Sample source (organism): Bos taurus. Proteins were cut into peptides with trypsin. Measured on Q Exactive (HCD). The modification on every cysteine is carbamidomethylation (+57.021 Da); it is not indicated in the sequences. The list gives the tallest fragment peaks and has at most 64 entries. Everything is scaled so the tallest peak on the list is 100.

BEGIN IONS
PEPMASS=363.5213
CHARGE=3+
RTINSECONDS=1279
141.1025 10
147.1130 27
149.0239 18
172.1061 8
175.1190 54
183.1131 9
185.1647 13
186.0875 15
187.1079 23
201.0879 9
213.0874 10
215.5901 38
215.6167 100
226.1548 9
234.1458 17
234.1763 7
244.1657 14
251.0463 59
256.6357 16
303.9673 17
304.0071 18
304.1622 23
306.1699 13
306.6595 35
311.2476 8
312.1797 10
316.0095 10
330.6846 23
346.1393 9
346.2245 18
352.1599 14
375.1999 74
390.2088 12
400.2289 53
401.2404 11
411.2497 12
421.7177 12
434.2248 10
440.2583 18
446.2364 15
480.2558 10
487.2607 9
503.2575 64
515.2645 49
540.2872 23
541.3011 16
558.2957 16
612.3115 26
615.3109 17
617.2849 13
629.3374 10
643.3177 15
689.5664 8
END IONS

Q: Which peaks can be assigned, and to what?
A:
y1: 175.1190
y2: 304.1622
y3: 375.1999
y4: 446.2364
y5: 503.2575
b4: 515.2645
b6: 643.3177

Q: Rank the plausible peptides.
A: KWEAAGAAER
Match confidence: confident

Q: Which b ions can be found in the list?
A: b4 and b6.

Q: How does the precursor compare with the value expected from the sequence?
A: Calculation gives m/z 363.5210, hence an error of +0.9 ppm.